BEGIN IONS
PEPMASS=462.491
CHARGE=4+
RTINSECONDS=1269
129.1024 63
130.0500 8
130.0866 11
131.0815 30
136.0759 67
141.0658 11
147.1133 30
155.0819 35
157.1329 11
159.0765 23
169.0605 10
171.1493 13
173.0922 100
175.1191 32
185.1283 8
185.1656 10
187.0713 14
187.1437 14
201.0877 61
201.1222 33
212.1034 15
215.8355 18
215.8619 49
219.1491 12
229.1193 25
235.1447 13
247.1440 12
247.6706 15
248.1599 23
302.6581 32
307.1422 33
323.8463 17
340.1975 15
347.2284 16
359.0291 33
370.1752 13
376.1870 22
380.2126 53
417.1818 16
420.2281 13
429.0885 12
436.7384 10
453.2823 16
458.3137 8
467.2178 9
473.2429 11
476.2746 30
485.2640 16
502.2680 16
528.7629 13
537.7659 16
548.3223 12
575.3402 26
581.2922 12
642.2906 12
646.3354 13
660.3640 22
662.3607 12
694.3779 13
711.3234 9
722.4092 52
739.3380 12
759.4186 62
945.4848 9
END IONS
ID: LKEMLSAEGEPNKIC(+57.02)K 99%
Calculated monoisotopic mass: 1845.9329 Da
Explained intensity: 24%
Protein match: Heat shock protein 90 (EmuJ_000008700, A0A087VWA8)
Neutral mass: 1845.935 Da
Residues whose order the peaks leave open: L1-M4, L5-A7, G9-E10
Peak identities: 129.1024 -> y1-H2O; 130.0866 -> y1-NH3; 147.1133 -> y1; 307.1422 -> y2; 380.2126 -> y6^2; 420.2281 -> y3; 473.2429 -> y8^2; 502.2680 -> b4; 528.7629 -> y9-H2O^2; 537.7659 -> y9^2; 548.3223 -> y4; 662.3607 -> y5; 759.4186 -> y6; 945.4848 -> y8

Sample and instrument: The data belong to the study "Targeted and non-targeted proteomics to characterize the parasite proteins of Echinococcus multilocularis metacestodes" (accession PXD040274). The sample comes from Echinococcus multilocularis. The sample: material: metacestode vesicle tissue; method: nanoLC C18, Q Exactive, data-dependent label-free. The protein sample was treated with trypsin for digestion. Peptide fragmentation: HCD.